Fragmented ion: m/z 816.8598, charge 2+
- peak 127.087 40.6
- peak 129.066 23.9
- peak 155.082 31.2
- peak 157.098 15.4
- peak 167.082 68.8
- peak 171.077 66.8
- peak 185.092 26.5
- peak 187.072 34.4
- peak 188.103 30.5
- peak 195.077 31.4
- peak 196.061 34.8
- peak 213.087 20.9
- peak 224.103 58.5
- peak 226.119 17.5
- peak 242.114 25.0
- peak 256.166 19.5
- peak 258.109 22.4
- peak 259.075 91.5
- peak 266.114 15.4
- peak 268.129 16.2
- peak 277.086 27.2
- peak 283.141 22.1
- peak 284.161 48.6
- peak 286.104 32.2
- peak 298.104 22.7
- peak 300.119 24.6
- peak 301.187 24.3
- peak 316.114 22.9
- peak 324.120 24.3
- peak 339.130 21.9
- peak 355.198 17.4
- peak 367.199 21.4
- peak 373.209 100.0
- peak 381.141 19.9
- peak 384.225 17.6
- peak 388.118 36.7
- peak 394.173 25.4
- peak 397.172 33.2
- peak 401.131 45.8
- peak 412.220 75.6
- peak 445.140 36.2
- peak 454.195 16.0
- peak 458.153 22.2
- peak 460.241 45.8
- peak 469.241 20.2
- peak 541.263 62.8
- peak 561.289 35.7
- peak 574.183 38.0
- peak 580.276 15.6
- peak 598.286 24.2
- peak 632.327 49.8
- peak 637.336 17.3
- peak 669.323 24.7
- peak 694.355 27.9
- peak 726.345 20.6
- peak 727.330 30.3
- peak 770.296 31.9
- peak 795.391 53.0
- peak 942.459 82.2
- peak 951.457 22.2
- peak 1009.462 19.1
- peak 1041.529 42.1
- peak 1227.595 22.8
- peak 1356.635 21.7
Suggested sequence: EM[+15.9949]EGEVFYATSPEK (confident, 99%)
Elemental formula: C71H105N15O27S | Theoretical neutral mass: 1631.7025 Da | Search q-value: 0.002 | Protein: Aggrecan core protein (ACAN, P16112) | Specificity: one end was not made by the enzyme | Order not shown by the fragments: E1-M2, G4-E5, P12-K14
Ions assigned: 213.087 [b2-CH4SO], 259.075 [b2-H2O], 277.086 [b2], 298.104 [int. EGE-H2O], 316.114 [int. EGE], 355.198 [y3-H2O], 373.209 [y3], 388.118 [b3-H2O], 445.140 [b4-H2O], 460.241 [y4], 561.289 [y5], 574.183 [b5-H2O], 632.327 [y6], 795.391 [y7], 942.459 [y8], 1041.529 [y9], 1227.595 [y11], 1356.635 [y12]

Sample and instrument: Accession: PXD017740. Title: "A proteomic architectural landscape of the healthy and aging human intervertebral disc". The sample was obtained from Homo sapiens. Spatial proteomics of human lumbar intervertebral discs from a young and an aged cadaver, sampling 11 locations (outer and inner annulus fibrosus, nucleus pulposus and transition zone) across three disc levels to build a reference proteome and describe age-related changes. Recorded for this sample: material: intervertebral disc; extract: 4M guanidine hydrochloride extract, tryptic peptides; fraction: high pH reversed-phase fraction 2. Protein digestion was performed with trypsin. Instrument: Orbitrap Fusion Lumos, HCD.